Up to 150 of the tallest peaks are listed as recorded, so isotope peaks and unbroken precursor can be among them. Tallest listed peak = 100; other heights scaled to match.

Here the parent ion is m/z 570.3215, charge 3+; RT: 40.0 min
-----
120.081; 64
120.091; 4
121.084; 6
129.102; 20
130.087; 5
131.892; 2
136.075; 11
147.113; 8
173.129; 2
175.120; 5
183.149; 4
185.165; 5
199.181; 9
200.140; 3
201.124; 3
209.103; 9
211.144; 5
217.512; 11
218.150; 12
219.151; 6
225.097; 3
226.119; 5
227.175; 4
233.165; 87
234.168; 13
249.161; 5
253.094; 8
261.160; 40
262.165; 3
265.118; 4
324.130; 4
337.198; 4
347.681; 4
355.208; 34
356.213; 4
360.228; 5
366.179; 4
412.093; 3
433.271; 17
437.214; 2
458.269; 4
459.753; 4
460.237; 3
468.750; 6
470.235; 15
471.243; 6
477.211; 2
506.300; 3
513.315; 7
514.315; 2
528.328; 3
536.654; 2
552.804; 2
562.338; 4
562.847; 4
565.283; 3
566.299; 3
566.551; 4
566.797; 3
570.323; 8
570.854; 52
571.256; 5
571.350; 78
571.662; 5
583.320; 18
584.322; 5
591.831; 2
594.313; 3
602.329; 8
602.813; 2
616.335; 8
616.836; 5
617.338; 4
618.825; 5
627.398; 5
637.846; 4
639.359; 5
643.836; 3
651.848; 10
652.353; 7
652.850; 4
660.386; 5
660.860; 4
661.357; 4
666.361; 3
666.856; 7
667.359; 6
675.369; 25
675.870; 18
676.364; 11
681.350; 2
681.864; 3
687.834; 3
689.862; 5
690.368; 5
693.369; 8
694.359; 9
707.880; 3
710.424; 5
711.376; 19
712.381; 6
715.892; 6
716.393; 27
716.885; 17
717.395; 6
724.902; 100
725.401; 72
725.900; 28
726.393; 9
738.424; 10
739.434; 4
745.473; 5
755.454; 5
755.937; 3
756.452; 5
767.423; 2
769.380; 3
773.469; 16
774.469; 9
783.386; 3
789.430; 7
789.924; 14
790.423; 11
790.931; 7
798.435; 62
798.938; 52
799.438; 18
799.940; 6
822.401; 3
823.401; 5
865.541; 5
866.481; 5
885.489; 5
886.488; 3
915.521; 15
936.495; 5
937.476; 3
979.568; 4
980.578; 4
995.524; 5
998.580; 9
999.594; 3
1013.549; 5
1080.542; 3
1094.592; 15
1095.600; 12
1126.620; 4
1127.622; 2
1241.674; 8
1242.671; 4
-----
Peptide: LFVIRGSPQQIDHAK [very strong, 99%]
Mods: none
Formula: C77H125N23O21
Calculated monoisotopic mass: 1707.9420 Da
Error: +0.4 ppm
Intensity explained: 62%
Cleavages seen: 12 of 14
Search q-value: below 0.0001
Source protein: Far upstream element-binding protein 2 (Khsrp, Q3U0V1)
Fragment ions: 120.081 (F immonium) | 121.084 (F immonium isotope) | 129.102 (y1-H2O) | 130.087 (y1-NH3) | 147.113 (y1) | 200.140 (y2-H2O) | 201.124 (y2-NH3) | 209.103 (int HA) | 218.150 (y2) | 225.097 (int DH-CO) | 226.119 (int PQ) | 233.165 (a2) | 234.168 (a2 isotope) | 253.094 (int DH) | 261.160 (b2) | 262.165 (b2 isotope) | 324.130 (int DHA) | 337.198 (y3-H2O) | 347.681 (y6-NH3++) | 355.208 (y3) | 356.213 (y3 isotope) | 360.228 (b3) | 366.179 (int IDH) | 437.214 (int IDHA) | 460.237 (y8-NH3++) | 468.750 (y8++) | 470.235 (y4) | 471.243 (y4 isotope) | 570.323 (precursor+++) | 583.320 (y5) | 584.322 (y5 isotope) | 618.825 (y11++) | 666.361 (y12-H2O++) | 666.856 (y12-NH3++) | 667.359 (y12-NH3++ isotope) | 675.369 (y12++) | 675.870 (y12++ isotope) | 693.369 (y6-H2O) | 711.376 (y6) | 712.381 (y6 isotope) | 715.892 (y13-H2O++) | 716.393 (y13-NH3++) | 724.902 (y13++) | 725.401 (y13++ isotope) | 725.900 (y13++ 2nd isotope) | 745.473 (a7) | 755.454 (b7-H2O) | 773.469 (b7) | 774.469 (b7 isotope) | 789.430 (y14-H2O++) | 789.924 (y14-NH3++) | 790.423 (y14-NH3++ isotope) | 790.931 (y14-NH3++ 2nd isotope) | 798.435 (y14++) | 798.938 (y14++ isotope) | 799.438 (y14++ 2nd isotope) | 799.940 (y14++ 3rd isotope) | 936.495 (y8) | 998.580 (b9) | 1080.542 (y10)

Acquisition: Material from Mus musculus was analysed. Conditions of this sample: strain: NRAS-mutated mouse melanoma cells; material: cultured melanoma cells; medium: HAM F-12 with 10% fetal bovine serum; extract: anti-ARAF immunoprecipitation, on-bead tryptic digest. The protease here was trypsin. The instrument was Q Exactive HF-X, and the fragmentation method was HCD.